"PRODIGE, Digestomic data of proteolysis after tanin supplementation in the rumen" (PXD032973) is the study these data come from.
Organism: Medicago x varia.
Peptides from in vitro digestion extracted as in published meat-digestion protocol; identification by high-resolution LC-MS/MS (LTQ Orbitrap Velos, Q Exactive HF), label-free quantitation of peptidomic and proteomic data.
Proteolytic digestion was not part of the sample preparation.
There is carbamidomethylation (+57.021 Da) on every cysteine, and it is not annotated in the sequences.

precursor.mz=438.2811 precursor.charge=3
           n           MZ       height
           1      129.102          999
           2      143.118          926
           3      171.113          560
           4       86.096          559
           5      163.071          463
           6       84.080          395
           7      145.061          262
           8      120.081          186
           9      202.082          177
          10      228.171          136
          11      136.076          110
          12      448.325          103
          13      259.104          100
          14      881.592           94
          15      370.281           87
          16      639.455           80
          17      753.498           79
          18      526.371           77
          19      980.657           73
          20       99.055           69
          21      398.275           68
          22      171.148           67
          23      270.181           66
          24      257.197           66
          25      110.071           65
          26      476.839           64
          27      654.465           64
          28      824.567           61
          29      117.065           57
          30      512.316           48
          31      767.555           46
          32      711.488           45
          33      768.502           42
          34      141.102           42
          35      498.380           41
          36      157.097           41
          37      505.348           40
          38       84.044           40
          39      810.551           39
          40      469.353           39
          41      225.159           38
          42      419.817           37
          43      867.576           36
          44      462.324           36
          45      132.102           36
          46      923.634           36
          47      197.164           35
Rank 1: AVVKKLKGVLGGSG
Posterior probability: 0.99
Chemical formula: C59H109N17O16; Theoretical neutral mass: 1311.8238 Da; Precursor error: -1.8 ppm; Share of listed intensity explained: 77%; Cleavages seen: 9 of 13; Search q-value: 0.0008
Assigned peaks:
m/z 163.071: y2
m/z 171.113: b2
m/z 270.181: b3
m/z 398.275: b4
m/z 526.371: b5
m/z 639.455: b6
m/z 767.555: b7
m/z 824.567: b8
m/z 923.634: b9
m/z 462.324: b9++
m/z 145.061: y2-H2O
m/z 202.082: y3-H2O
m/z 259.104: y4-H2O
m/z 143.118: a2
m/z 370.281: a4
m/z 129.102: internal GV-CO
m/z 157.097: internal GV
m/z 228.171: internal VK
m/z 257.197: internal KK
m/z 469.353: internal VKKL
m/z 84.080: imm(K-NH3)
m/z 86.096: imm(L/I)